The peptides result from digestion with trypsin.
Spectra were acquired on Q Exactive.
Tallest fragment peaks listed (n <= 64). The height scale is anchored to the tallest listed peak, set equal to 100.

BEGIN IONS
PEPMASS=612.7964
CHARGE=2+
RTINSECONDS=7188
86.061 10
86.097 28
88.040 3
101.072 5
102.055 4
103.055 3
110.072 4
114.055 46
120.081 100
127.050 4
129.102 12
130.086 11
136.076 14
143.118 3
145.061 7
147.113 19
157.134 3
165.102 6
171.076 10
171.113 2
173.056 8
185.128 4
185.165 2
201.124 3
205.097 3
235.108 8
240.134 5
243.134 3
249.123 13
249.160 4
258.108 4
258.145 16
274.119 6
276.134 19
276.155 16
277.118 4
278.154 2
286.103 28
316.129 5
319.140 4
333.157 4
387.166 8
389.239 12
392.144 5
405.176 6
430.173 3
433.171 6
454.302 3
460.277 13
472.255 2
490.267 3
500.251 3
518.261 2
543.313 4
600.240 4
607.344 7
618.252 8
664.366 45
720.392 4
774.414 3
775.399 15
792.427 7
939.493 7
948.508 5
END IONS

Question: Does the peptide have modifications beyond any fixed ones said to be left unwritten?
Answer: Yes, it has acetylation on the N-terminus.

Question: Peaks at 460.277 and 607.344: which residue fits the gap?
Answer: Spacing 147.067 -> phenylalanine (F), residue mass 147.068.

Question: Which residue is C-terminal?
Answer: The residue is lysine (K).

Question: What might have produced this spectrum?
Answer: (ac)-AGDFQGFALEK [99%]

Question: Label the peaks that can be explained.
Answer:
86.061  a1
86.097  immonium L/I
88.040  immonium D
101.072  immonium Q
102.055  immonium E
114.055  b1
120.081  immonium F
129.102  y1-H2O
130.086  y1-NH3
145.061  int GD-CO
147.113  y1
157.134  int AL-CO
171.076  b2
173.056  int GD
185.128  int AL
205.097  int GF
243.134  int LE
258.108  a3
258.145  y2-H2O
276.134  int FQ
276.155  y2
286.103  b3
333.157  int FQG
389.239  y3
405.176  a4
433.171  b4
460.277  y4
600.240  b6-H2O
607.344  y5
618.252  b6
664.366  y6
774.414  y7-H2O
775.399  y7-NH3
792.427  y7
939.493  y8

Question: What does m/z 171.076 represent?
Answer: The ion b2 gives the peak at m/z 171.076; it corresponds to the first 2 residues (AG), charge 1+.

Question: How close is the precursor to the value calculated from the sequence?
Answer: The deviation from the calculated m/z of 612.7984 is -3.3 ppm.